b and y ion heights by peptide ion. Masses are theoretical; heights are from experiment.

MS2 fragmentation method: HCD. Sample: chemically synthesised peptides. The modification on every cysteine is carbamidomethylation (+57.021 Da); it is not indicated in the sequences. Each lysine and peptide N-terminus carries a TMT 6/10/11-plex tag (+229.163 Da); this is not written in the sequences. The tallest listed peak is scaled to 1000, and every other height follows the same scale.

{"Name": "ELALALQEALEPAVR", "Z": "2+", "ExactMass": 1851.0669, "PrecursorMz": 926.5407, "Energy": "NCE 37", "MZ": [175.12, 274.19, 359.21, 442.28, 472.30, 543.33, 571.32, 656.42, 684.40, 727.46, 755.44, 840.54, 884.48, 968.60, 1012.54, 1097.64, 1125.63, 1168.68, 1196.66, 1281.76, 1309.75, 1380.78, 1410.80, 1493.87], "abundance": [380, 40, 690, 1000, 530, 810, 70, 600, 70, 700, 270, 330, 150, 160, 240, 190, 300, 170, 480, 80, 320, 330, 160, 220], "ann": ["y1", "y2", "b1", "y4", "b2", "b3", "y5", "b4", "y6", "b5", "y7", "b6", "y8", "b7", "y9", "b8", "y10", "b9", "y11", "b10", "y12", "y13", "b11", "y14"]}

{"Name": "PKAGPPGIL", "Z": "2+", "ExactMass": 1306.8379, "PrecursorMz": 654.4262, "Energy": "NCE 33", "MZ": [245.19, 399.26, 406.77, 455.30, 496.31, 503.83, 532.34, 553.33, 588.88, 684.48, 755.52, 812.54, 1063.67], "abundance": [10, 40, 270, 230, 220, 20, 680, 20, 1000, 40, 70, 180, 30], "ann": ["y2", "y4", "b4^2+", "b5^2+", "y5", "b6^2+", "b7^2+", "y6", "b8^2+", "b2", "b3", "b4", "b7"]}

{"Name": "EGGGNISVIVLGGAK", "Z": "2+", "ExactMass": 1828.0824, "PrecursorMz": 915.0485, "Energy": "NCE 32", "MZ": [359.21, 376.28, 416.23, 447.31, 473.26, 504.33, 530.28, 561.36, 644.32, 674.44, 757.40, 773.51, 844.44, 886.59, 943.50, 985.66, 1056.59, 1072.69, 1155.66, 1185.78, 1268.74, 1299.82, 1325.76, 1356.84, 1382.78, 1413.86, 1453.82, 1470.88], "abundance": [390, 600, 110, 180, 100, 330, 90, 1000, 430, 760, 420, 610, 410, 550, 540, 170, 580, 420, 460, 80, 290, 40, 100, 30, 70, 30, 110, 130], "ann": ["b1", "y1", "b2", "y2", "b3", "y3", "b4", "y4", "b5", "y5", "b6", "y6", "b7", "y7", "b8", "y8", "b9", "y9", "b10", "y10", "b11", "y11", "b12", "y12", "b13", "y13", "b14", "y14"]}

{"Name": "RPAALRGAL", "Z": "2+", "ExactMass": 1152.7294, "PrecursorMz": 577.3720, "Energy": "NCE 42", "MZ": [132.10, 203.14, 313.20, 369.74, 384.74, 386.27, 416.26, 447.80, 476.31, 511.82, 529.35, 554.36, 600.38, 625.40, 671.42, 738.48, 768.47], "abundance": [120, 40, 30, 30, 20, 410, 40, 150, 70, 90, 20, 30, 30, 60, 40, 80, 1000], "ann": ["y1", "y2", "b4^2+", "b5^2+", "y8^2+", "b1", "y4", "b6^2+", "b7^2+", "b8^2+", "y5", "b3", "y6", "b4", "y7", "b5", "y8"]}

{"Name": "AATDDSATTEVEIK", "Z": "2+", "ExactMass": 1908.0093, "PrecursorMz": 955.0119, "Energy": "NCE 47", "MZ": [301.21, 372.24, 376.28, 473.29, 489.36, 588.32, 618.40, 703.35, 717.47, 790.38, 861.42, 962.46, 1192.55], "abundance": [1000, 530, 570, 170, 250, 450, 100, 680, 40, 300, 140, 20, 30], "ann": ["b1", "b2", "y1", "b3", "y2", "b4", "y3", "b5", "y4", "b6", "b7", "b8", "b10"]}

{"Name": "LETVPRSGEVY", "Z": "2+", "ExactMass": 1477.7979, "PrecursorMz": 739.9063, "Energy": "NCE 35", "MZ": [182.08, 281.15, 343.25, 463.29, 472.30, 506.80, 573.34, 599.84, 649.37, 672.41, 807.40, 906.47, 1007.52, 1136.56], "abundance": [100, 150, 430, 260, 460, 60, 470, 1000, 370, 970, 410, 160, 390, 450], "ann": ["y1", "y2", "b1", "b6^2+", "b2", "b7^2+", "b3", "b9^2+", "b10^2+", "b4", "y7", "y8", "y9", "y10"]}

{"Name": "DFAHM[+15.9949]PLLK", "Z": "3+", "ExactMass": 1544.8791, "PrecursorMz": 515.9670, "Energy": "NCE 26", "MZ": [345.20, 350.25, 350.68, 376.28, 423.77, 424.20, 472.73, 489.36, 492.30, 529.27, 563.30, 585.81, 602.44, 699.50, 700.36, 846.53, 847.40], "abundance": [20, 270, 770, 170, 120, 1000, 30, 300, 20, 130, 200, 30, 80, 820, 190, 10, 80], "ann": ["b1", "y4^2+", "b4^2+", "y1", "y5^2+", "b5^2+", "b6^2+", "y2", "y6^2+", "b7^2+", "b3", "b8^2+", "y3", "y4", "b4", "y5", "b5"]}

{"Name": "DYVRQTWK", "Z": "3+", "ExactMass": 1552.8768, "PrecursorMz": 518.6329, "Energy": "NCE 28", "MZ": [281.68, 332.21, 345.20, 376.28, 382.22, 396.23, 446.25, 474.28, 496.77, 508.26, 523.82, 562.36, 589.81, 605.35, 607.33, 763.43, 791.46], "abundance": [108, 92, 754, 892, 1000, 46, 169, 92, 108, 431, 108, 723, 123, 646, 369, 46, 215], "ann": ["y2^2+", "y3^2+", "b1", "y1", "b4^2+", "y4^2+", "b5^2+", "y5^2+", "b6^2+", "b2", "y6^2+", "y2", "b7^2+", "y7^2+", "b3", "b4", "y4"]}

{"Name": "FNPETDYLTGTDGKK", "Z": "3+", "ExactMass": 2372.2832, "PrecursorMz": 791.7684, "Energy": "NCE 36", "MZ": [376.28, 377.24, 395.78, 453.29, 491.28, 532.33, 582.85, 639.40, 717.38, 720.93, 778.44, 790.56, 818.42, 828.96, 893.49, 905.58, 933.45, 942.01, 999.03, 999.51, 1006.63, 1063.65, 1096.51, 1164.70, 1209.60, 1277.78, 1583.74], "abundance": [250, 289, 1000, 115, 442, 154, 173, 115, 154, 385, 38, 231, 38, 38, 38, 38, 519, 385, 135, 96, 38, 154, 212, 231, 77, 77, 115], "ann": ["y1", "b1", "y3^2+", "y4^2+", "b2", "y6^2+", "y7^2+", "y8^2+", "b4", "y9^2+", "y10^2+", "y3", "b5", "y11^2+", "y12^2+", "y4", "b6", "y13^2+", "y14^2+", "b14^2+", "y5", "y6", "b7", "y7", "b8", "y8", "b12"]}